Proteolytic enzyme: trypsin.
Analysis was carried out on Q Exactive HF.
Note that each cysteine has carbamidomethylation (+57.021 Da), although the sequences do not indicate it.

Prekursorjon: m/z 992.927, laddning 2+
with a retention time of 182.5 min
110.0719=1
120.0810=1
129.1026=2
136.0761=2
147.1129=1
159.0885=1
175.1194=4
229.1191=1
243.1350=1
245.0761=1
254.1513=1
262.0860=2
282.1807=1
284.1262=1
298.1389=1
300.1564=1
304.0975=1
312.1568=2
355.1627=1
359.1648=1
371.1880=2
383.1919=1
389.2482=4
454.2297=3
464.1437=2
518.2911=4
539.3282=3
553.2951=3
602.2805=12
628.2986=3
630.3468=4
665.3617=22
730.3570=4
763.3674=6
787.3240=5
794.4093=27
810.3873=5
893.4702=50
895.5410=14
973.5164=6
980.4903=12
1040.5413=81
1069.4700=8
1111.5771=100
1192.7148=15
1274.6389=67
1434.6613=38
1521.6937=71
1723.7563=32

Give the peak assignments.
175.1194 y1 | 389.2482 y3 | 518.2911 y4 | 665.3617 y5 | 794.4093 y6 | 893.4702 y7 | 1040.5413 y8 | 1111.5771 y9 | 1274.6389 y10 | 1434.6613 y11 | 1521.6937 y12 | 1723.7563 y14 | 262.0860 b3 | 464.1437 b5 | 229.1191 internal VE | 120.0810 imm(F) | 136.0761 imm(Y)

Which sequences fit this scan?
1. GGM[Oxidation]SDSCYAFVEFETIR (confident, 99%)

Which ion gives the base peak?
m/z 1111.5771 corresponds to y9, i.e. the last 9 residues (AFVEFETIR), charge 1+.